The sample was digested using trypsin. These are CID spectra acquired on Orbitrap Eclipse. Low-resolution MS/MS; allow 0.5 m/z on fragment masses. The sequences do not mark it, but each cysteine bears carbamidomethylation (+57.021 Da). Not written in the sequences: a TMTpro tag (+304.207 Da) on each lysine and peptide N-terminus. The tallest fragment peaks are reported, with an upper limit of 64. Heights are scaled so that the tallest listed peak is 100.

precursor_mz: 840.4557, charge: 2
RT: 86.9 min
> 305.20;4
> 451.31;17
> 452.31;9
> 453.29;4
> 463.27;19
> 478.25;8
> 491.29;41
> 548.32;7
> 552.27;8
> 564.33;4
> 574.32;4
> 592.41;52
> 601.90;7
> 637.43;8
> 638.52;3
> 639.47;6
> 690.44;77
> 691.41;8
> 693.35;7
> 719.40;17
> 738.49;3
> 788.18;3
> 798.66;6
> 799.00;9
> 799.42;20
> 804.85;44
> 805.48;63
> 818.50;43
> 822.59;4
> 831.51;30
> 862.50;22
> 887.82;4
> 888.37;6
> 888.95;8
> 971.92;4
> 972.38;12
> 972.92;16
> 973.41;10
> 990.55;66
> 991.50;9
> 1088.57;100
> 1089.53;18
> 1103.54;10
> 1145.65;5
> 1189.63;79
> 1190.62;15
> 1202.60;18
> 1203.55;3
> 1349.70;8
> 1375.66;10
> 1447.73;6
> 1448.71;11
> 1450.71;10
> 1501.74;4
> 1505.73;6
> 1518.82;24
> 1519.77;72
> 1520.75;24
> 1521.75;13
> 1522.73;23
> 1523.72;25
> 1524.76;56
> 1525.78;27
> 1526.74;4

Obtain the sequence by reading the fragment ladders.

The precursor sits at m/z 840.4557 with charge 2+, so the neutral mass is 1678.897 Da.

From a start of water plus a proton (19.018), the y ions read from the C-terminal end:
y ion 478.25: +459.23 = a gap that this step does not resolve
y ion 690.44: +212.19 = maybe D + P, or L/I + V; order not shown
y ion 805.48: +115.04 = D
y ion 862.50: +57.02 = G
y ion 991.50: +129.00 = E
y ion 1088.57: +97.07 = P
y ion 1189.63: +101.06 = T
From the last y ion up to MH+: 490.27 = W with the terminal +304.21

b ladder, read from the N-terminal end, beginning with a proton (1.007):
b1 491.29: +490.28 = W with the terminal +304.21
b2 592.41: +101.12 = T
b4 818.50: +226.09 = maybe E + P, or L/I + L/I; order not shown
b6 990.55: +172.05 = maybe A + T, or D + G; order not shown
b7 1103.54: +112.99 = L/I
b8 1202.60: +99.06 = V
b9 1349.70: +147.10 = F
b10 1448.71: +99.01 = V
b11 1505.73: +57.02 = G
From: last b ion; to: whole peptide (MH+ - H2O); difference: 156.16 = R

The spectrum matches WTPEGDLVFVGR, whose calculated mass is 1678.900 Da. Caveat: nothing in these steps tells L from I.

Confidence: confident
Peak assignments: 463.27 is a1, 478.25 is y4, 491.29 is b1, 564.33 is a2, 574.32 is b2-H2O, 592.41 is b2, 690.44 is y6, 691.41 is y6 13C, 805.48 is y7, 818.50 is b4, 831.51 is parent-H2O^2, 862.50 is y8, 990.55 is b6, 991.50 is y9, 1088.57 is y10, 1089.53 is y10 13C, 1103.54 is b7, 1189.63 is y11, 1190.62 is y11 13C, 1202.60 is b8, 1203.55 is b8 13C, 1349.70 is b9, 1448.71 is b10, 1505.73 is b11